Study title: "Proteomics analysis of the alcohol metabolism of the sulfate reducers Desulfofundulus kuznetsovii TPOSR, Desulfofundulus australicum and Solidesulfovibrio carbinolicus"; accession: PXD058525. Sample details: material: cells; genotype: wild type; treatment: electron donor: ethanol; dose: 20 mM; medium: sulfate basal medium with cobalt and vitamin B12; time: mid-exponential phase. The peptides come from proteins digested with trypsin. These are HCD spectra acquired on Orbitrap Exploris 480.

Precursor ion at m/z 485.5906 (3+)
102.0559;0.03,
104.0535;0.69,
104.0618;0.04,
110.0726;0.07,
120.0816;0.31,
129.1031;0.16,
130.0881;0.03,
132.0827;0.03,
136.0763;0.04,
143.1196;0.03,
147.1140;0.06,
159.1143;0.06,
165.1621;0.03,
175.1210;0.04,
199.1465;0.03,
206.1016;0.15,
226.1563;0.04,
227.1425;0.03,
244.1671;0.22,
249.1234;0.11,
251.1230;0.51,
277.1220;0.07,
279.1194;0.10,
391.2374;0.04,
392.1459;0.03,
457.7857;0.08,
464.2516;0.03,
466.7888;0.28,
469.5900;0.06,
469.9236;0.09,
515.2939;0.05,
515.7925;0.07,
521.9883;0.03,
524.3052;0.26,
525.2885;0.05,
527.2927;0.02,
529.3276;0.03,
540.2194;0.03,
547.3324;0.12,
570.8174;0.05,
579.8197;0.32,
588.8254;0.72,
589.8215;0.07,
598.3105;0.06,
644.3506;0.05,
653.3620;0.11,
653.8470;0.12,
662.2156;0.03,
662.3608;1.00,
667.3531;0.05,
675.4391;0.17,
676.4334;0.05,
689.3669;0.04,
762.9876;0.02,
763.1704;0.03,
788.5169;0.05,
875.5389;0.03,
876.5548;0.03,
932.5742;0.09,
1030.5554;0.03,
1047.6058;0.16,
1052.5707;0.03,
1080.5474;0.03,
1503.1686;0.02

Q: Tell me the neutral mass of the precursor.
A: The m/z less the proton mass (1.00728), all multiplied by 3, is 1453.750 Da.

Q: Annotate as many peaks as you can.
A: 147.1140 y1 | 244.1671 y2 | 391.2374 y3 | 547.3324 y4 | 675.4391 y5 | 788.5169 y6 | 875.5389 y7 | 932.5742 y8 | 466.7888 y8++ | 1047.6058 y9 | 524.3052 y9++ | 588.8254 y10++ | 662.3608 y11++ | 279.1194 b2 | 129.1031 y1-H2O | 130.0881 y1-NH3 | 226.1563 y2-H2O | 227.1425 y2-NH3 | 529.3276 y4-H2O | 457.7857 y8-H2O++ | 515.2939 y9-H2O++ | 515.7925 y9-NH3++ | 579.8197 y10-H2O++ | 653.3620 y11-H2O++ | 653.8470 y11-NH3++ | 251.1230 a2 | 249.1234 int FE-CO | 277.1220 int FE | 392.1459 int FED | 102.0559 imm(E) | 104.0535 imm(M) | 120.0816 imm(F)

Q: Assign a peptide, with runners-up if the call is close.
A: MFEDGSIKRFPK (99%)

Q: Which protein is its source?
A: Small ribosomal subunit protein uS2 (rpsB, A0A4P6HGZ6, Solidesulfovibrio carbinolicus), residues 120 to 131.

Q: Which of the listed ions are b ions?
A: b2.

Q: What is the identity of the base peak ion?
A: m/z 662.3608 is labelled y11++, which refers to the last 11 residues (FEDGSIKRFPK), charge 2+.

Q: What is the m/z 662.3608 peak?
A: m/z 662.3608 is assigned as y11++, that is, the last 11 residues (FEDGSIKRFPK), charge 2+.